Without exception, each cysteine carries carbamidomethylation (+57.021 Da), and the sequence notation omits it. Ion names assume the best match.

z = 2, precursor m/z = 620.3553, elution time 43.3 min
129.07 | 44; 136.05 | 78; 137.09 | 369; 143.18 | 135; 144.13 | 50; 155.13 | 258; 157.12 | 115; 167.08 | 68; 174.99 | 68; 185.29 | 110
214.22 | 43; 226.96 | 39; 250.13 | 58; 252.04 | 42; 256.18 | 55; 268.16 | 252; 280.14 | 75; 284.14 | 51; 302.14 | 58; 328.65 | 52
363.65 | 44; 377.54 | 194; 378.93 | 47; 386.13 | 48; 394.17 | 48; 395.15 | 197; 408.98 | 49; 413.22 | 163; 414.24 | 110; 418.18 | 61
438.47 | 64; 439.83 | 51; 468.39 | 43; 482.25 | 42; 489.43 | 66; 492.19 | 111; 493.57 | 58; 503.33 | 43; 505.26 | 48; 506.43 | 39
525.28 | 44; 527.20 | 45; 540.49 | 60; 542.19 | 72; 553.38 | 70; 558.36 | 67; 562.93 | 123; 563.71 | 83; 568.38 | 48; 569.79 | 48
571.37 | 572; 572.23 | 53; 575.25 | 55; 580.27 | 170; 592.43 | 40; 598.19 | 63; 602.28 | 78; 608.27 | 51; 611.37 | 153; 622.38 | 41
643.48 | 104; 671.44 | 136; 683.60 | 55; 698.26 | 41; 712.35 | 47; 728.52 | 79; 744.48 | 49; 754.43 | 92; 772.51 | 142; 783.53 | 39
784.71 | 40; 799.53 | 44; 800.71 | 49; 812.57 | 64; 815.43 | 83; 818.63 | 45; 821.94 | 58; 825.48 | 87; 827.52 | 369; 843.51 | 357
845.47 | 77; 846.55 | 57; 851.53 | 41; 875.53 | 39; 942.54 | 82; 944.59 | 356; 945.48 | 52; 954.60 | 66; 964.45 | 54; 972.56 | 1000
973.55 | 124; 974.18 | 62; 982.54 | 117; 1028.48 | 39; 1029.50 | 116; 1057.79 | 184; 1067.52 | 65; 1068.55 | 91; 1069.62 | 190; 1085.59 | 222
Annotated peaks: {"155.13": "y1", "268.16": "y2", "468.39": "y4", "845.47": "y7", "280.14": "b2", "395.15": "b3", "558.36": "b4", "671.44": "b5", "772.51": "b6", "843.51": "b7", "972.56": "b8", "1085.59": "b9", "137.09": "y1-H2O", "827.52": "y7-H2O", "942.54": "y8-H2O", "754.43": "b6-H2O", "825.48": "b7-H2O", "954.60": "b8-H2O", "1067.52": "b9-H2O", "1068.55": "b9-NH3", "744.48": "a6", "611.37": "parent-H2O++", "136.05": "imm. Y", "973.55": "b8 isotope"}
Ranked matches:
#1 R(+10.01)LDYITAEIK(+8.01) (high)
PTMs: a heavy SILAC label on R1 and a heavy SILAC label on K10
Elemental formula: C43[13C]12H92N8[15N]6O17
Error: -2.3 ppm
Explained intensity: 42%
Bonds covered: 8 of 9
From protein: Prefoldin subunit 6 (PFDN6, O15212)
Residues: 79-88
Protein's organism: Homo sapiens
Residues whose order the peaks leave open: R1-L2

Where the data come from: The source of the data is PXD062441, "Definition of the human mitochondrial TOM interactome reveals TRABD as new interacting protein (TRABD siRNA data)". The biological source of the sample is Homo sapiens. The sample was digested using trypsin. The instrument was Orbitrap Ascend, and the fragmentation method was HCD. Fragment masses are of low resolution, good to about 0.5 m/z.